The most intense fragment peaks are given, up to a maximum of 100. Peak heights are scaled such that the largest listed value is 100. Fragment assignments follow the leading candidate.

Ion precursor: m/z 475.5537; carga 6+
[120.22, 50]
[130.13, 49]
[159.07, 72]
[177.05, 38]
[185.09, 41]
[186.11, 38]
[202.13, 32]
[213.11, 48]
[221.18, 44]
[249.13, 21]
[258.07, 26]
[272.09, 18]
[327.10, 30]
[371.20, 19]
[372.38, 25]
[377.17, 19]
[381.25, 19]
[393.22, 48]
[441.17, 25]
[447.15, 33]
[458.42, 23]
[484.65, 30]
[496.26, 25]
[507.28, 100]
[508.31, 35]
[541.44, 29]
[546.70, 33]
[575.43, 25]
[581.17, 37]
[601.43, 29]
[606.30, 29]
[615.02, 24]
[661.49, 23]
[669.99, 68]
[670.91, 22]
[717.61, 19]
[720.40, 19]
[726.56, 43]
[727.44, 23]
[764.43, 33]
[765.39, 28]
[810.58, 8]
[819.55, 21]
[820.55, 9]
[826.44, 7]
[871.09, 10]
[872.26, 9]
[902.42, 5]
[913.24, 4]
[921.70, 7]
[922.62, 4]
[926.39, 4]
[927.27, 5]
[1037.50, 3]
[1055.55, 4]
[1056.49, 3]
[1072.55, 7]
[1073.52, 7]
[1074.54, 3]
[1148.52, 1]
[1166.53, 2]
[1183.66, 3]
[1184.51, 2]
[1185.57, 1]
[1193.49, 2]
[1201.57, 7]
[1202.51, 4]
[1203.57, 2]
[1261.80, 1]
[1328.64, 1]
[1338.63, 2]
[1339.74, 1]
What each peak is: 377.17 [y3] | 902.42 [y7] | 1072.55 [y9] | 1201.57 [y10] | 601.43 [y10 2+] | 1338.63 [y11] | 669.99 [y11 2+] | 726.56 [y12 2+] | 484.65 [y12 3+] | 819.55 [y14 2+] | 546.70 [y14 3+] | 871.09 [y15 2+] | 581.17 [y15 3+] | 921.70 [y16 2+] | 615.02 [y16 3+] | 202.13 [b2] | 606.30 [b11 2+] | 496.26 [y4-H2O] | 1055.55 [y9-NH3] | 717.61 [y12-H2O 2+] | 810.58 [y14-H2O 2+] | 185.09 [b2-NH3] | 371.20 [b3-NH3] | 258.07 [y2-H2O or y4 2+] | 120.22 [immonium F] | 159.07 [immonium W] | 1056.49 [y9-NH3 isotope] | 1202.51 [y10 isotope] | 1339.74 [y11 isotope]
Leading candidate: SNWEAGNTFTCSVLHEGLHNHHTEK
Match probability: 0.99
Competing matches: nothing close
Mods: none; Calculated monoisotopic mass: 2847.2783 Da; Mass error: +0.1 ppm; Bonds covered: 10 of 24; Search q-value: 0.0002; Neutral mass: 2847.279 Da

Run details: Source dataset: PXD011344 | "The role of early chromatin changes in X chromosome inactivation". The sample analysed here came from Mus musculus. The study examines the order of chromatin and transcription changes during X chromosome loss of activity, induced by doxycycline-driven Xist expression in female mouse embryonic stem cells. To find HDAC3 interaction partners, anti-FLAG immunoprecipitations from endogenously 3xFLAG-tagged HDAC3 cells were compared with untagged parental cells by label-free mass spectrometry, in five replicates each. Sample details: strain: TX1072 female embryonic stem cell line or derived clone; material: embryonic stem cell nuclear extract; extract: anti-FLAG immunoprecipitation, on-bead digest. Protease for the digest: trypsin. MS/MS on Orbitrap Fusion, fragmentation by HCD. Fragment tolerance: 0.5 m/z.